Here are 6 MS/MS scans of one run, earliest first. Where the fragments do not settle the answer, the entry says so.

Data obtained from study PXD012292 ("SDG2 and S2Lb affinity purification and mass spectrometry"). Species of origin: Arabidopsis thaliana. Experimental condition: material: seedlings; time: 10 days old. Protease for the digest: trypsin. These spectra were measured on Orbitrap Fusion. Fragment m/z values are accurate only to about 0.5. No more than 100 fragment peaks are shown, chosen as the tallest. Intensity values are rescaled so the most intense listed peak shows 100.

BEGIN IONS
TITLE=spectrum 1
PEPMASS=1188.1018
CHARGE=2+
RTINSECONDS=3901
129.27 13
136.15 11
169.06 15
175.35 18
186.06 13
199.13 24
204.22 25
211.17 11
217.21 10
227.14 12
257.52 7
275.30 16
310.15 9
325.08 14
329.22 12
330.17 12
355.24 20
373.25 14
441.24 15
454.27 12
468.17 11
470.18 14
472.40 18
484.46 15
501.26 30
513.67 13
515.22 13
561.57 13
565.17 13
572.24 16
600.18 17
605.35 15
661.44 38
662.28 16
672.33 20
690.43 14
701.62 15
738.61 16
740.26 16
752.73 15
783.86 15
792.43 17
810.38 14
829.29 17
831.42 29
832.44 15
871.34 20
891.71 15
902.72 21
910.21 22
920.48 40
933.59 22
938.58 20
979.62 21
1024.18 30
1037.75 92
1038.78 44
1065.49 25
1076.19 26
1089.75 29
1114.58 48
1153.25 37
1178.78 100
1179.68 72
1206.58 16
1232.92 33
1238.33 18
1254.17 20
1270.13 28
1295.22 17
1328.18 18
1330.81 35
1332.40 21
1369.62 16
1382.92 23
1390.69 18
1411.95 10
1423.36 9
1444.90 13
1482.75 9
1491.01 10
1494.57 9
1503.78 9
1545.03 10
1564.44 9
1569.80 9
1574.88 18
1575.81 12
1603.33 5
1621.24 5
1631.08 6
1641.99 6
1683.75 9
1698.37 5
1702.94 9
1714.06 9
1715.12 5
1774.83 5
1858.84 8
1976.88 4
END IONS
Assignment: VPFQSLQALGC[Carbamidomethyl]QVDAVC[Carbamidomethyl]PEKK isolated at M+1
Posterior probability: 0.99
Modifications: carbamidomethylation on C11 and carbamidomethylation on C17
Fragment matches: precursor-H2O 2+ = 1178.78, b20 2+ = 1114.58, y5 = 661.44, y4 = 501.26, y7 = 831.42, y19 2+ = 1089.75, b8 = 871.34, b6 = 672.33, b4 = 472.40, y14 = 1574.88, y12 = 1390.69, y2 = 275.30, y5 iso1 = 662.28, a2 = 169.06, y7 iso1 = 832.44, y14 iso1 = 1575.81, b4-H2O = 454.27, y15 = 1702.94, y13 = 1503.78

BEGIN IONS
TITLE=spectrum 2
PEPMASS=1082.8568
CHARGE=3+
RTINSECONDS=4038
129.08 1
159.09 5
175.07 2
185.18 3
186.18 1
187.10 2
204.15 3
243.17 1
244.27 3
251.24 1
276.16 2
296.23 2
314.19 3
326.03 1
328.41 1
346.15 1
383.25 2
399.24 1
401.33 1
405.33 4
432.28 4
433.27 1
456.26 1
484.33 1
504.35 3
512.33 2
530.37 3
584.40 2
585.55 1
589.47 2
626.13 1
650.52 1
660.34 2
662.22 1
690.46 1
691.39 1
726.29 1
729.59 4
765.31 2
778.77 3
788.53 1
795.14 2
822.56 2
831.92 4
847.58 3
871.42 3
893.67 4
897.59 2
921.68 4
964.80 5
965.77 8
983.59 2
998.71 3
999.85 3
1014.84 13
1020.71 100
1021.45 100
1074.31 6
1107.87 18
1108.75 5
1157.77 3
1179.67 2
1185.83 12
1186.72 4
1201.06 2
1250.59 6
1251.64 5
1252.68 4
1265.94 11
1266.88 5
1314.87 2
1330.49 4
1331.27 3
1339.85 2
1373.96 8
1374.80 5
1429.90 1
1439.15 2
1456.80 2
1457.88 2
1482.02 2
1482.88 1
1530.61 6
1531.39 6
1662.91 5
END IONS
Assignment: SVPSESEC[Carbamidomethyl]GVTALSASQVHGGQLAAGFADGSLR isolated at M+1
Posterior probability: 0.90
Modifications: carbamidomethylation on C8
Fragment matches: y31 3+ or b21 2+ = 1020.71, y23 2+ = 1107.87, y31-H2O 3+ or y31-NH3 3+ = 1014.84, y25 2+ = 1185.83, y26 2+ = 1265.94, y28 2+ = 1373.96, a2 = 159.09, y4 = 432.28, y27 2+ = 1330.49, y19 2+ = 921.68, b2 = 187.10, y30 2+ = 1482.02, b20-H2O 2+ = 983.59, y7 2+ = 383.25, y8 = 822.56, b27 2+ = 1314.87, y1 = 175.07, y4 iso1 = 433.27

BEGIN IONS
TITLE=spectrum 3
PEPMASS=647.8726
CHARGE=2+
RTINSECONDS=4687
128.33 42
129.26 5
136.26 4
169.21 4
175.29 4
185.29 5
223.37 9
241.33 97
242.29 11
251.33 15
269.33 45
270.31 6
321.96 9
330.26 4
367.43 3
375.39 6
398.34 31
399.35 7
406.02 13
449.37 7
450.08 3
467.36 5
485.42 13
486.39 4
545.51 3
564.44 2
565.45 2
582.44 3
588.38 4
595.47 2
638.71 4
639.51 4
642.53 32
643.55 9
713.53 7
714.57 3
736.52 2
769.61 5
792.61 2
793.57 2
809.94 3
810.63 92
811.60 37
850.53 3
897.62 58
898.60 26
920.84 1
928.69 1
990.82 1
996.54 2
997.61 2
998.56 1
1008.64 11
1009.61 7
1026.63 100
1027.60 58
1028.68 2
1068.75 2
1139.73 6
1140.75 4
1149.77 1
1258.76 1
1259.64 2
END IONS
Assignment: [Acetyl]-LIESPAPGIISR
Posterior probability: 0.80
Fragment matches: y10 = 1026.63, a2 = 241.33, y8 = 810.63, y9 = 897.62, y10 iso1 = 1027.60, b2 = 269.33, a1 = 128.33, y8 iso1 = 811.60, y6 = 642.53, b3 = 398.34, y9 iso1 = 898.60, b2-H2O = 251.33, b4 = 485.42, y8 2+ = 406.02, y10-H2O = 1008.64, y6 iso1 = 643.55, y6 2+ = 321.96, y7 = 713.53, y9 2+ = 449.37, b3 iso1 = 399.35, y3 = 375.39, y11 = 1139.73, b4-H2O = 467.36, y1 = 175.29, b4 iso1 = 486.39, y11 iso1 = 1140.75, y7 iso1 = 714.57, y5 = 545.51, b5 = 582.44, b5-NH3 = 565.45, y8-H2O = 792.61, b5-H2O = 564.44

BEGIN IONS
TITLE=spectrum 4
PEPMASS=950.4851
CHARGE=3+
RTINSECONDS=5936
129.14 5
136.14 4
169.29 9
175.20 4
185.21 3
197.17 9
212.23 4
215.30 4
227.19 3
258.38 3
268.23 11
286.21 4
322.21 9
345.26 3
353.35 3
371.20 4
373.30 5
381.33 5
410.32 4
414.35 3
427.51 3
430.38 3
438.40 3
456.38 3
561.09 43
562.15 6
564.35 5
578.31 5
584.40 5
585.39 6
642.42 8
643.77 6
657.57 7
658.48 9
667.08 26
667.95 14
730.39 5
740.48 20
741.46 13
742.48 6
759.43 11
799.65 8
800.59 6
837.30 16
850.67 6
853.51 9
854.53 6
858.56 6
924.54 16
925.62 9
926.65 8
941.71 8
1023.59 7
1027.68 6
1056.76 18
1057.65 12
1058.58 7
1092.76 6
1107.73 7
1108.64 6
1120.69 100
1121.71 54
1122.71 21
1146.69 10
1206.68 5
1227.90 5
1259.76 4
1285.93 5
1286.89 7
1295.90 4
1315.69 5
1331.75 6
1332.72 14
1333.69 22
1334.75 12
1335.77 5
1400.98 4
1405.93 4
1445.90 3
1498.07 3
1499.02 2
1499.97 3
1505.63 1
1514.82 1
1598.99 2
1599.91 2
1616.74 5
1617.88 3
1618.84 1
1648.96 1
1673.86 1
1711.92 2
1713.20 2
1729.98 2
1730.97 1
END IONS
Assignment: TTGLTDAVQTGTGQLN[Deamidated]GIPVALGVM[Oxidation]DFR
Posterior probability: 0.65
Other possibilities: TTGLTDAVQTGTGQ[Deamidated]LNGIPVALGVM[Oxidation]DFR, probability 0.25; TTGLTDAVQ[Deamidated]TGTGQLNGIPVALGVM[Oxidation]DFR, probability 0.05
Taxon: Arabidopsis thaliana
Fragment matches for the leading candidate: y10 = 1120.69, y10 iso1 = 1121.71, y10 2+ = 561.09, y6 = 740.48, y8 = 924.54, b8 = 759.43, b12 = 1146.69, y2 = 322.21, y7 = 853.51, y8 iso1 = 925.62, b7-H2O = 642.42, y9 = 1023.59, y7 iso1 = 854.53, b11-H2O = 1027.68, b14 = 1331.75, y4 = 584.40, b4 = 373.30, b17 = 1616.74, y13 = 1405.93, y25 2+ = 1295.90, a4 = 345.26, b2-H2O = 185.21, b17 iso1 = 1617.88, b5-H2O = 456.38, b18 = 1729.98, b18-H2O = 1711.92, b18 iso1 = 1730.97

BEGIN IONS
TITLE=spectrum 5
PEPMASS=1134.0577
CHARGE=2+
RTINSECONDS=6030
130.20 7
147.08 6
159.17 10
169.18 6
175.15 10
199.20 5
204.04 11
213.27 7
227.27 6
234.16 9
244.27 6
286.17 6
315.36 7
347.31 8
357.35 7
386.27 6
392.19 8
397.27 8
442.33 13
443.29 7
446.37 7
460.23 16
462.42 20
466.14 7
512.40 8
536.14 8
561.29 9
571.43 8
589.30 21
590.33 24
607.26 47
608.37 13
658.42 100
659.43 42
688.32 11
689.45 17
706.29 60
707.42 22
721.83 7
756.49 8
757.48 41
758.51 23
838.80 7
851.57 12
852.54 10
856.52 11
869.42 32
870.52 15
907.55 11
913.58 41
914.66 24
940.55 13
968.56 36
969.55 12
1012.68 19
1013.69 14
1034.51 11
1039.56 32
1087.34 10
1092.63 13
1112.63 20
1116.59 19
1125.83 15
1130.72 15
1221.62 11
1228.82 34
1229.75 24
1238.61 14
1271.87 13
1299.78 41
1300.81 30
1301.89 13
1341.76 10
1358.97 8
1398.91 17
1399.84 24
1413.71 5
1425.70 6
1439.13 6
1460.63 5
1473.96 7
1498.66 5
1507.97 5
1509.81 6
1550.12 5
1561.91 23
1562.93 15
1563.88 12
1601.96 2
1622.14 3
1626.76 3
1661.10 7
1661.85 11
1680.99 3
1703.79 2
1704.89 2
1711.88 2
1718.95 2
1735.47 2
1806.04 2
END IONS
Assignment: [Acetyl]-TSDNFVYVASEVGVVPVDEAK
Posterior probability: 0.65
Fragment matches: y6 = 658.42, b6 = 706.29, b5 = 607.26, y6 iso1 = 659.43, y7 = 757.48, y9 = 913.58, y13 = 1299.78, b8 = 968.56, y12 = 1228.82, b7 = 869.42, b9 = 1039.56, y13 iso1 = 1300.81, y9 iso1 = 914.66, y12 iso1 = 1229.75, b5-NH3 = 590.33, y15 = 1561.91, y7 iso1 = 758.51, b6 iso1 = 707.42, b5-H2O = 589.30, y4 = 462.42, y10 = 1012.68, y14 = 1398.91, b6-NH3 = 689.45, b4 = 460.23, b7 iso1 = 870.52, y15 iso1 = 1562.93, b11-NH3 = 1238.61, y10 iso1 = 1013.69, a8 = 940.55, b5 iso1 = 608.37, b4-H2O = 442.33, b7-H2O = 851.57, b8 iso1 = 969.55, b6-H2O = 688.32, y8 = 856.52, y5 = 561.29, y3 = 347.31, y11 2+ = 571.43, b2-H2O = 213.27, y1-NH3 = 130.20, y16 = 1661.10, y1 = 147.08, b17 = 1806.04

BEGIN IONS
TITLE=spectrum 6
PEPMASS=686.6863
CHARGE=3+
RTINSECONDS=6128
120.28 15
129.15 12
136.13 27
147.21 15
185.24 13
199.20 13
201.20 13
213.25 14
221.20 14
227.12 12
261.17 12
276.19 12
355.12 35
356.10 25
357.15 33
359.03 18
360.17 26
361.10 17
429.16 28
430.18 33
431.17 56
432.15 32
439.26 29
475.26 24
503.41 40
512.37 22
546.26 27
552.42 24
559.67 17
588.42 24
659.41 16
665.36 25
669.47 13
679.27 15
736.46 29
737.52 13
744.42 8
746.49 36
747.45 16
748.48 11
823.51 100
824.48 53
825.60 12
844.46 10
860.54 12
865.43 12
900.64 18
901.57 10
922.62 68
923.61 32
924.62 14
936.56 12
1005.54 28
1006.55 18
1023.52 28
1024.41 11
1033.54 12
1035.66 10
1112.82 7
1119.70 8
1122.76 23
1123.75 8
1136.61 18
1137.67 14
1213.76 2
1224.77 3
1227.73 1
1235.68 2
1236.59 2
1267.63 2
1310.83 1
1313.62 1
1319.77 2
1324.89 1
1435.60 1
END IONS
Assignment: DM[Oxidation]KPETFASLVSAILYEK
Posterior probability: 0.40
Other possibilities: DMKP[Oxidation]ETFASLVSAILYEK, probability 0.30
Fragment matches for the leading candidate: y7 = 823.51, y8 = 922.62, y7 iso1 = 824.48, b9-H2O 2+ = 503.41, y8 iso1 = 923.61, y3 = 439.26, y6 = 736.46, b9 = 1023.52, b9-H2O = 1005.54, imm(Y) = 136.13, y5 = 665.36, y4 = 552.42, y11-H2O 2+ = 588.42, y10 = 1122.76, b9 2+ = 512.37, b10 = 1136.61, b9-H2O iso1 = 1006.55, y1 = 147.21, imm(F) = 120.28, b10 iso1 = 1137.67, y6 iso1 = 737.52, y2 = 276.19, b7 = 865.43, y1-H2O = 129.15, b8 = 936.56, b9 iso1 = 1024.41, y9 = 1035.66, y10 iso1 = 1123.75, b11 = 1235.68